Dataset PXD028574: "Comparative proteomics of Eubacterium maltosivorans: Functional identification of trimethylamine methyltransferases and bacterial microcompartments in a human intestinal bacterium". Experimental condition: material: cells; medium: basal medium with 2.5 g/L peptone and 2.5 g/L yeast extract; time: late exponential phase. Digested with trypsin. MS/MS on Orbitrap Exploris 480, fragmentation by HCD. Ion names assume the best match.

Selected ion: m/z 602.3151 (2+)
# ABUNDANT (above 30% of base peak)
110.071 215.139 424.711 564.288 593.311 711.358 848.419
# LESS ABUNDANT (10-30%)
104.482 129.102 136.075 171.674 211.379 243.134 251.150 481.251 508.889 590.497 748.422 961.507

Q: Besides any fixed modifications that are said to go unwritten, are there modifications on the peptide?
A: No, nothing to report.

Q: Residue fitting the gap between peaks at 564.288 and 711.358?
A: Between the peaks lies a gap of 147.070, matching phenylalanine (F), for which the residue mass is 147.068.

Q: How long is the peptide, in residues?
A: 9 residues in total.

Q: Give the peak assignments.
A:
y4	564.288
y5 +F	711.358
y6 +H	848.419
y6++	424.711
y7 +L	961.507
y7++	481.251
b2 +EL	243.134
a2	215.139
prec-H2O++	593.311
LH internal	251.150
H immonium	110.071

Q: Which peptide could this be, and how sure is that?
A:
1. ELLHFFNQR, probability 99%

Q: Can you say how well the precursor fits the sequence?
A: Compared with the calculated m/z (602.3171), the error amounts to -3.3 ppm.

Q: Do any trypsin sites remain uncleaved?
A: The peptide contains none.

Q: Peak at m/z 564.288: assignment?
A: The ion y4 accounts for m/z 564.288: the last 4 residues (FNQR), charge 1+.

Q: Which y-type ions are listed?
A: y4, y5, y6 and y7.